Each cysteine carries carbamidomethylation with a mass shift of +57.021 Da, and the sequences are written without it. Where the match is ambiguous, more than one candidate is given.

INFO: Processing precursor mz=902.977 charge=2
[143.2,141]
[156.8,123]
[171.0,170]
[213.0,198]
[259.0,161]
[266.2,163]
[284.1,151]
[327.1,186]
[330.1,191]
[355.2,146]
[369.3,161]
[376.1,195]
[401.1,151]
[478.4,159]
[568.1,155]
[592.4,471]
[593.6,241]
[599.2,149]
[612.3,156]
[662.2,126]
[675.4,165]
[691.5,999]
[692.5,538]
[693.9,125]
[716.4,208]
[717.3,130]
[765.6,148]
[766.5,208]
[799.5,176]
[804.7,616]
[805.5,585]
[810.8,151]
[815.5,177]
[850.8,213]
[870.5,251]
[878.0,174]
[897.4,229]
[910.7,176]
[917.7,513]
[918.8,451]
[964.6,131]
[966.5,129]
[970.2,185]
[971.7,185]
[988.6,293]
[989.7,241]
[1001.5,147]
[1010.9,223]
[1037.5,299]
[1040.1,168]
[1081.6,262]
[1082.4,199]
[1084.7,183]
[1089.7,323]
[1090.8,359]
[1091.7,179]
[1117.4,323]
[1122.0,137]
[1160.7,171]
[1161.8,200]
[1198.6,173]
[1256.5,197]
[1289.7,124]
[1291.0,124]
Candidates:
- GLSEEEATALIVNGFVR [99%]
Monoisotopic mass: 1803.9367 Da
Intensity explained: 36%
Bond coverage: 9 of 16
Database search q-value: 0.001
Peaks accounted for:
m/z 143.2: a2
m/z 369.3: b4-H2O
m/z 478.4: y4
m/z 592.4: y5
m/z 593.6: y5 13C
m/z 691.5: y6
m/z 692.5: y6 13C
m/z 716.4: b7
m/z 804.7: y7
m/z 870.5: b9-H2O
m/z 917.7: y8
m/z 988.6: y9
m/z 1001.5: b10
m/z 1089.7: y10
m/z 1160.7: y11
m/z 1289.7: y12

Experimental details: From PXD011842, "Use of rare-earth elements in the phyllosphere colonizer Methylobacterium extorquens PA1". The sample material stems from Methylorubrum extorquens PA1. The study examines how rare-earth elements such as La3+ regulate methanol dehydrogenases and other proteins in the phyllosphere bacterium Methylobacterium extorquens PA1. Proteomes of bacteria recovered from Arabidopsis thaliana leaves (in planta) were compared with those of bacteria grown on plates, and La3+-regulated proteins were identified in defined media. Experimental condition: strain: PA1; material: bacterial cells. For digestion, trypsin was used. Fragmentation: HCD; instrument: Orbitrap Fusion. Fragments were measured at unit resolution, so match them within 0.5 m/z.